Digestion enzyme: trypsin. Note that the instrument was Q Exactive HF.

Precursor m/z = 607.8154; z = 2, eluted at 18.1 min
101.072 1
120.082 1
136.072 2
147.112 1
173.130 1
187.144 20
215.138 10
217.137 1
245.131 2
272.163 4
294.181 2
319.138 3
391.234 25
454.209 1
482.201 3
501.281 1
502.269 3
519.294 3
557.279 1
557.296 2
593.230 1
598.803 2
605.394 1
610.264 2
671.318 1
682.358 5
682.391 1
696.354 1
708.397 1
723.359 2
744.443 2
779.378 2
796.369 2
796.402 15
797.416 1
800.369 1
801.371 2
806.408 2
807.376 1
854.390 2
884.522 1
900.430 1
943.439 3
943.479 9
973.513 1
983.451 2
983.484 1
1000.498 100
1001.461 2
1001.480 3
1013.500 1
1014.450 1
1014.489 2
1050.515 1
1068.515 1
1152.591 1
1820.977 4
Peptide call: TLGFNYQPFK
ID confidence: 0.99
Chemical formula: C59H83N13O15
Precursor error: +2.5 ppm
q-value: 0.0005
Measured neutral mass: 1213.616 Da
Matched peaks: 1000.50 is y(8) | 391.23 is y(3) | 187.14 is a(2) | 796.40 is y(6) | 215.14 is b(2) | 943.48 is y(7) | 682.36 is y(5) | 272.16 is b(3) | 502.27 is y(4)-NH3 | 319.14 is internal GFN | 519.29 is y(4) | 557.30 is y(9)(2+) | 598.80 is prec-H2O(2+) | 779.38 is y(6)-NH3 | 294.18 is y(2) | 983.45 is y(8)-NH3 | 245.13 is internal PF | 807.38 is b(7)-NH3 | 501.28 is y(4)-H2O | 1050.52 is b(9)-H2O | 120.08 is F immonium | 147.11 is y(1) | 101.07 is Q immonium | 1068.52 is b(9)